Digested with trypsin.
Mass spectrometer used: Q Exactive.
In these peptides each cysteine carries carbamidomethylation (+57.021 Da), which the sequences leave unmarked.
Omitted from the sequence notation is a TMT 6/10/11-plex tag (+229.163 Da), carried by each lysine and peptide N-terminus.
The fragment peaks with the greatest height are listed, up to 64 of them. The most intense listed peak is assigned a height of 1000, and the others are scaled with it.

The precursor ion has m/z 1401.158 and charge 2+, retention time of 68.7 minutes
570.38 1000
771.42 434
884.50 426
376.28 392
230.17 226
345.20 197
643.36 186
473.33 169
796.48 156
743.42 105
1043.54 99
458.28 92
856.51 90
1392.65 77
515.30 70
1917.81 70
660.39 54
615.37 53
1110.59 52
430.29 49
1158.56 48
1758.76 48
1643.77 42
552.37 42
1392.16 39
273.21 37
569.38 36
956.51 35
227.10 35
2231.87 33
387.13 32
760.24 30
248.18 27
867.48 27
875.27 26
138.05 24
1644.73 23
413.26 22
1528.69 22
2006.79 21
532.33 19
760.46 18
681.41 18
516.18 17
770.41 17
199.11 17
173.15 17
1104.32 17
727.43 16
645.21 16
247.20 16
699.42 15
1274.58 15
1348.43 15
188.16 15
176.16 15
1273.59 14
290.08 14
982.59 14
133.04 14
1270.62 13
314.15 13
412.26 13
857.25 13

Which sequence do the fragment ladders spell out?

Precursor m/z 1401.158 at 2+ works out to 2800.301 Da neutral mass.

We read the y series from the C-terminus, starting from water plus a proton (19.018):
y1 376.28: +357.26 = K(+229.16)
y2 473.33: +97.05 = P
y3 570.38: +97.05 = P
y4 699.42: +129.04 = E
y5 796.48: +97.06 = P
y6 956.51: +160.03 = C(+57.02)
y7 1043.54: +87.03 = S
y8 1158.56: +115.02 = D
y9 1273.59: +115.03 = D
y? 1917.81: +644.22 = a stretch that the mass alone does not identify
Final y -> MH+: 883.50 = a stretch that the mass alone does not identify

b ions, from the N-terminus, starting at a proton (1.007):
b1 345.20: +344.19 = D with the terminal +229.16
b2 458.28: +113.08 = L/I
b3 515.30: +57.02 = G
b4 643.36: +128.06 = Q
b5 771.42: +128.06 = Q
b6 884.50: +113.08 = L/I
b8 1110.59: +226.09 = tentatively E + P, order unknown
b9 1270.62: +160.03 = C(+57.02)
b? 1758.76: +488.14 = a stretch that the mass alone does not identify

Given the precursor mass, the b ion at 1270.62 and the y ion at 1273.59 break bonds that are 258.11 apart: a stretch that the mass alone does not identify

Sequence with mass gaps: DLGQQL<gap 226.09>C<gap 258.11>DDSCPEPPK. L stands for leucine or isoleucine, which have the same mass.

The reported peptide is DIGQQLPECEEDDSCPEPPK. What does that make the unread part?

PE accounts for the 226.09 gap (calc. 226.095).
EE accounts for the 258.11 gap (calc. 258.085).
Whole peptide: calculated 2800.294 Da, measured 2800.301.

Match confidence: 0.99
Peak assignments:
133.04 Imm-C(cam)
199.11 int(PE-CO)
227.10 int(PE)
230.17 cleaved tag
290.08 int(EC)
314.15 int(GQQ)
345.20 b1
376.28 y1
387.13 int(PEC)
430.29 a2
458.28 b2
473.33 y2
515.30 b3
516.18 int(PECE)
552.37 y3-H2O
570.38 y3
615.37 a4
643.36 b4
645.21 int(PECEE)
681.41 y4-H2O
699.42 y4
743.42 a5
760.24 int(PECEED)
771.42 b5
796.48 y5
856.51 a6
867.48 b6-NH3
884.50 b6
956.51 y6
1043.54 y7
1110.59 b8
1158.56 y8
1270.62 b9
1273.59 y9
1274.58 y9 13C
1392.16 precursor-H2O^2
1392.65 precursor-NH3^2
1758.76 b13
1917.81 y14